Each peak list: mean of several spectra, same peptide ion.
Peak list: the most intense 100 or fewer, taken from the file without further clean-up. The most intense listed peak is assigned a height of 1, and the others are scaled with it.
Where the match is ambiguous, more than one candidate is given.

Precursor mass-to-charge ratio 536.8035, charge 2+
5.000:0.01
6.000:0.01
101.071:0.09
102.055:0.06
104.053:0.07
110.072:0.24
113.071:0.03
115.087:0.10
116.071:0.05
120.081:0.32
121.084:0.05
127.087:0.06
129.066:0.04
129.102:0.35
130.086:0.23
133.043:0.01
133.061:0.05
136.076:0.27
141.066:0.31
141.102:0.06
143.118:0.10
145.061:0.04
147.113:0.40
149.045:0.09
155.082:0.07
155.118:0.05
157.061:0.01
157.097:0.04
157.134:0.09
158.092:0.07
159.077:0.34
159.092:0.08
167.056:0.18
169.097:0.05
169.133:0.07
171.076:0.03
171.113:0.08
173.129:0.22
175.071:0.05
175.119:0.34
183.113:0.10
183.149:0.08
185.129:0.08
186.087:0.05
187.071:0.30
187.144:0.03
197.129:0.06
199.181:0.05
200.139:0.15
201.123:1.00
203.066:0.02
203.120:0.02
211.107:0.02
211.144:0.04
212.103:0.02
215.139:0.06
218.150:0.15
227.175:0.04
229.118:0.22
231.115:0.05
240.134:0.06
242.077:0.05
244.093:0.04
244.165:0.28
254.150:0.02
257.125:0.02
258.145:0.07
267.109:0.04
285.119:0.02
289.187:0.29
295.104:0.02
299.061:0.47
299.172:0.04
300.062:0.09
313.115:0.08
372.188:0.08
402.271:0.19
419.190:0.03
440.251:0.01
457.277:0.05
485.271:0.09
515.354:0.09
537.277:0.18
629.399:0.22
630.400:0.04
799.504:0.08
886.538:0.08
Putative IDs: {"ADSGLNIIAAK": "very strong"}
Elemental formula: C46H81N13O16
Calculated mass: 1071.5924 Da
Protein: Succinate--CoA ligase [ADP-forming] subunit beta (sucC, P0A836)
Order taken from the database: A1-D2, G4-L5
Fragment assignments: 147.113 [y1], 218.150 [y2], 289.187 [y3], 402.271 [y4], 515.354 [y5], 629.399 [y6], 799.504 [y8], 886.538 [y9], 187.071 [b2], 129.102 [y1-H2O], 130.086 [y1-NH3], 200.139 [y2-H2O], 201.123 [y2-NH3], 313.115 [b4-H2O], 159.077 [a2], 240.134 [internal SGL-H2O], 258.145 [internal SGL], 372.188 [internal SGLN], 630.400 [y6 iso1]

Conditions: The sample was obtained from Escherichia coli. Fragmentation was carried out by HCD.